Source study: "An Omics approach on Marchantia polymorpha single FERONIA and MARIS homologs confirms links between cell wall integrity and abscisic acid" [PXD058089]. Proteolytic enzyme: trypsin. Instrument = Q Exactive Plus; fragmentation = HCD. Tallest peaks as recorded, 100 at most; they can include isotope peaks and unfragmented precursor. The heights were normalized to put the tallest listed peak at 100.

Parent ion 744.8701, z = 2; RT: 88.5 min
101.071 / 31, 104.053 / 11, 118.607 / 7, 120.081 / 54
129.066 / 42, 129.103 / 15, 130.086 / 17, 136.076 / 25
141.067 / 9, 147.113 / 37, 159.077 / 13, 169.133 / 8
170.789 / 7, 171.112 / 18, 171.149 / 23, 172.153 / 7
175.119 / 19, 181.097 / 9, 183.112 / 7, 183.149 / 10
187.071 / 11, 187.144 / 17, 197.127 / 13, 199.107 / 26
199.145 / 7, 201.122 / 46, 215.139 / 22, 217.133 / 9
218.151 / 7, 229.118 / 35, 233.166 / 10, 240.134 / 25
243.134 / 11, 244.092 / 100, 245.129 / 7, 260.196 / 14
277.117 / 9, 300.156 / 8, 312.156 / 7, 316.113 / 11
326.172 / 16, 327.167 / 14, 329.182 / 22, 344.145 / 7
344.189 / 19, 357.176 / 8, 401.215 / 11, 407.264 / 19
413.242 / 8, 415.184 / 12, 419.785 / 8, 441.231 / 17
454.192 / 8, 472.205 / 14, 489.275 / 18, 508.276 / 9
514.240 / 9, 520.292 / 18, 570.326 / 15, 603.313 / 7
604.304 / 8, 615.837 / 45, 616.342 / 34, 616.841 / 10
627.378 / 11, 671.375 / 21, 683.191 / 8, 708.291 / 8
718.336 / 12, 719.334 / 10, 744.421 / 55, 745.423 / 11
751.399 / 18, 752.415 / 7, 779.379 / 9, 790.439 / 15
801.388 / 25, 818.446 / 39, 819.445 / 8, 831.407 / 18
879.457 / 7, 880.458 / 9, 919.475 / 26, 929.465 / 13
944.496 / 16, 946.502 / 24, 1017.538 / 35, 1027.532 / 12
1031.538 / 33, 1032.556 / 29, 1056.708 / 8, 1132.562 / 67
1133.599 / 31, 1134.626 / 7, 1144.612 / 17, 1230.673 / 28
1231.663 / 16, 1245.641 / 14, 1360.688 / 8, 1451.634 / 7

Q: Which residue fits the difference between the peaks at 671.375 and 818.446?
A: Between the peaks lies a gap of 147.071, matching phenylalanine (F), for which the residue mass is 147.068.

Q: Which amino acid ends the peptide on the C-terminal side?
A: It is lysine (K).

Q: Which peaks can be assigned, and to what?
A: a_2 101.07, immonium F 120.08, b_2 129.07, y_1-H2O 129.10, y_1-NH3 130.09, immonium Y 136.08, y_1 147.11, b_3 244.09, y_2 260.20, int ADL 300.16, a_4 329.18, int DLD 344.15, b_4 357.18, y_6-NH3 2+ 401.22, y_3 407.26, int ADLD 415.18, b_5-H2O 454.19, b_5 472.21, y_4 570.33, y_5 671.38, y_6 818.45, y_6 isotope 819.45, y_7 946.50, y_8 1017.54, y_9 1132.56, y_10 1245.64, y_11 1360.69

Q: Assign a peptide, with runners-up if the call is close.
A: GADLDAQFTYFLK
Certainty: very strong, 99%
Probable co-eluting peptide: ELTLSLIDEAVER (2+, m/z 744.40): y_1 175.12, b_2 243.13, y_5 603.31, y_6 718.34, y_8 944.50, y_9 1031.54, y_10 1144.61